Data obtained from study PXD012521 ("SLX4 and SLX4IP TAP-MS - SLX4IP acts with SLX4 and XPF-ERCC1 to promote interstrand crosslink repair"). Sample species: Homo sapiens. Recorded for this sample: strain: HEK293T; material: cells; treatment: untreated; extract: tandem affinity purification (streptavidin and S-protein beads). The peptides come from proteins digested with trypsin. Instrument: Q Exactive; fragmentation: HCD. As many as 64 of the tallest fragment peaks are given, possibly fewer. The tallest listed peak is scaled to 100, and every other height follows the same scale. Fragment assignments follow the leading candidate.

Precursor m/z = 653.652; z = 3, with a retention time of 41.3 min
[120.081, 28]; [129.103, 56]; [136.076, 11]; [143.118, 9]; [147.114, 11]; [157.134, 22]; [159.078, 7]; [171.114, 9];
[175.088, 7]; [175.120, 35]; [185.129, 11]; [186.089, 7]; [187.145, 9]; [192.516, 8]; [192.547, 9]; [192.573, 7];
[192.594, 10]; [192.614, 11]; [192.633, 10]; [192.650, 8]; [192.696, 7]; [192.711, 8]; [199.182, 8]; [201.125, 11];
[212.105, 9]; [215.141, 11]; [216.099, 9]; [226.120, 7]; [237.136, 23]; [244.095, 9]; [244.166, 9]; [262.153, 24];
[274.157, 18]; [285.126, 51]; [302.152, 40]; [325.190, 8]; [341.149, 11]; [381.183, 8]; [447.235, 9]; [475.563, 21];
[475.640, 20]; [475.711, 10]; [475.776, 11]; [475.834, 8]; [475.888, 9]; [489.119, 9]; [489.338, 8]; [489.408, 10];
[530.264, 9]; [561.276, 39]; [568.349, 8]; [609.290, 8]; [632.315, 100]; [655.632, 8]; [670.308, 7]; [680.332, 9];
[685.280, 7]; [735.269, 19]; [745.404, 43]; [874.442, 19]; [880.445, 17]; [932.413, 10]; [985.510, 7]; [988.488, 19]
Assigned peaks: 632.315 y6+ | 745.404 y7+ | 302.152 b2+ | 561.276 y5+ | 175.120 y1+ | 262.153 y2+ | 988.488 y9+ | 874.442 y8+ | 274.157 a2+ | 341.149 PNE internal | 447.235 y4+ | 530.264 b4+ | 685.280 PNETNE internal
Leading candidate: VW(ox)LDPNETNEIANANSR
ID confidence: moderate, 75%
Not ruled out: something unlisted - very low, 25%
Measured neutral mass: 1957.934 Da